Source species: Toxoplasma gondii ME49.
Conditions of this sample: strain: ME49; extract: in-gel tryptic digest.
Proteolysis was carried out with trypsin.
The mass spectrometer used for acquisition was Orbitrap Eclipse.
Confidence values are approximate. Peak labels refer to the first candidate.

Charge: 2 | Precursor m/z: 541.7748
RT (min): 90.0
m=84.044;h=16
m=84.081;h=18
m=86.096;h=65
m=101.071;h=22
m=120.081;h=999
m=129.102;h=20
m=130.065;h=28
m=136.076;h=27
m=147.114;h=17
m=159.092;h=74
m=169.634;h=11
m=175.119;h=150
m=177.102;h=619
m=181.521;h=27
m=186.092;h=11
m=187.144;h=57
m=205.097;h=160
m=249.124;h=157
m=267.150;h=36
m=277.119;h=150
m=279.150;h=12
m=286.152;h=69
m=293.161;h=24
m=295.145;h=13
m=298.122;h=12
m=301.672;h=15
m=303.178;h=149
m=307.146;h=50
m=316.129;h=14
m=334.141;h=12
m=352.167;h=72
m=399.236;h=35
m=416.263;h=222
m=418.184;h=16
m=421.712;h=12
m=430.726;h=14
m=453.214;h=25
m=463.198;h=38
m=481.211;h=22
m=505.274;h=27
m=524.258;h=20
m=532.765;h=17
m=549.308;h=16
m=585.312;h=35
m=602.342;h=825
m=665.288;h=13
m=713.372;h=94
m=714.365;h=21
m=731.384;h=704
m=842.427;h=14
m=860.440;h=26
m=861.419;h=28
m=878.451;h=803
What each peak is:
84.044 Imm-E-H2O
86.096 Imm-L/I
101.071 Imm-Q
120.081 Imm-F
159.092 Imm-W
175.119 y1
177.102 a2
205.097 b2
249.124 internal-FE-CO
267.150 internal-FF-CO
277.119 internal-FE
286.152 y2-NH3
293.161 y4-NH3 2+
295.145 internal-FF
301.672 y4 2+
303.178 y2
316.129 internal-EW
352.167 b3
399.236 y3-NH3
416.263 y3
430.726 y6-H2O 2+
453.214 a4
463.198 b4-H2O
481.211 b4
532.765 precursor-H2O 2+
585.312 y4-NH3
602.342 y4
713.372 y5-H2O
714.365 y5-NH3
731.384 y5
860.440 y6-H2O
861.419 y6-NH3
878.451 y6
Possible peptides:
1. GFFEWLQR	secure, 99%
PTMs: none
Elemental formula: C53H71N13O12
Error: +0.5 ppm
Cleavages seen: 6 of 7
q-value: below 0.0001
Protein match: NADPH--hemoprotein reductase (TGME49_219630, S8G8K4)
Residues: 150-157
Observed mass: 1081.535 Da